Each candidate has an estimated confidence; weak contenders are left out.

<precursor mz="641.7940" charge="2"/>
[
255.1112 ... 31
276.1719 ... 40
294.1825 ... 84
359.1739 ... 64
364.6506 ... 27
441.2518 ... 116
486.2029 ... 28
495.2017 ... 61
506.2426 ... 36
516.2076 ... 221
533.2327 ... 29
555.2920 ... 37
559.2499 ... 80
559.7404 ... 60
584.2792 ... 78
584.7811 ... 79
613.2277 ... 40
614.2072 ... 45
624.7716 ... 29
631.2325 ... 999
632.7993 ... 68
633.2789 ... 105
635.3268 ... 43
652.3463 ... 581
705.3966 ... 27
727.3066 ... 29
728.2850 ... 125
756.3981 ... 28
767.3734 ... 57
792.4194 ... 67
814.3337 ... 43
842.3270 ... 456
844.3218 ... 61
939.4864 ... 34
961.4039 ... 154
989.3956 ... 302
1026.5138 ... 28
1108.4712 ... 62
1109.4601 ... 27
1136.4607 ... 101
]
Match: DREDDPNFFK
Probability correct: 0.99
Modifications: none
Calculated mass: 1281.5626 Da
Error: +8.5 ppm
Measured neutral mass: 1281.573 Da
Termini: one end was not made by the enzyme
Residues whose order the peaks leave open: R2-D4
Peak assignments:
m/z 294.1825: y2
m/z 441.2518: y3
m/z 555.2920: y4
m/z 652.3463: y5
m/z 767.3734: y6
m/z 584.2792: y9^2+
m/z 516.2076: b4
m/z 631.2325: b5
m/z 728.2850: b6
m/z 364.6506: b6^2+
m/z 842.3270: b7
m/z 989.3956: b8
m/z 495.2017: b8^2+
m/z 1136.4607: b9
m/z 276.1719: y2-18
m/z 635.3268: y5-17
m/z 255.1112: b2-17
m/z 613.2277: b5-18
m/z 614.2072: b5-17
m/z 486.2029: b8-18^2+
m/z 814.3337: a7
m/z 961.4039: a8
m/z 1108.4712: a9
m/z 633.2789: precursor-17^2+
m/z 359.1739: int. PNF
m/z 506.2426: int. PNFF
m/z 584.7811: y9^2+ isotope

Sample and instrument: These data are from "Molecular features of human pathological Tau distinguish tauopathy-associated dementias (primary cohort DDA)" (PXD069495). Species: Homo sapiens. Protein cleavage by trypsin. The data come from timsTOF Pro.